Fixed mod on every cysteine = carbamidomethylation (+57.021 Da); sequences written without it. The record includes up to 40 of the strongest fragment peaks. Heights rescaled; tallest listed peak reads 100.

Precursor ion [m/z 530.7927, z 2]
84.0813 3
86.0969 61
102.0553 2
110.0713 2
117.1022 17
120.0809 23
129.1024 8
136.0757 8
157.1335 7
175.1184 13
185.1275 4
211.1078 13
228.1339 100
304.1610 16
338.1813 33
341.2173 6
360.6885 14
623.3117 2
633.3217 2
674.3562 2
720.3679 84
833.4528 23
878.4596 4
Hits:
  VQLPGIDYR (toss-up)
  VQLPGLDYR (toss-up)
Precursor neutral mass: 1059.571 Da
Assigned peaks (top candidate):
175.1184  y1
338.1813  y2
623.3117  y5
720.3679  y6
360.6885  y6^2
833.4528  y7
228.1339  b2
341.2173  b3
211.1078  b2-NH3
86.0969  imm(L/I)
136.0757  imm(Y)

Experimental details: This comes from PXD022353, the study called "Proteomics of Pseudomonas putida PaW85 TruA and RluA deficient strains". The sample material stems from Pseudomonas putida KT2440. The sample: strain: PaW85 (KT2440 isogenic); material: whole cells; genotype: truA deletion; medium: M9 glucose + casamino acids; time: mid-log phase. Peptides were produced with trypsin as the protease. Spectra from LTQ Orbitrap XL.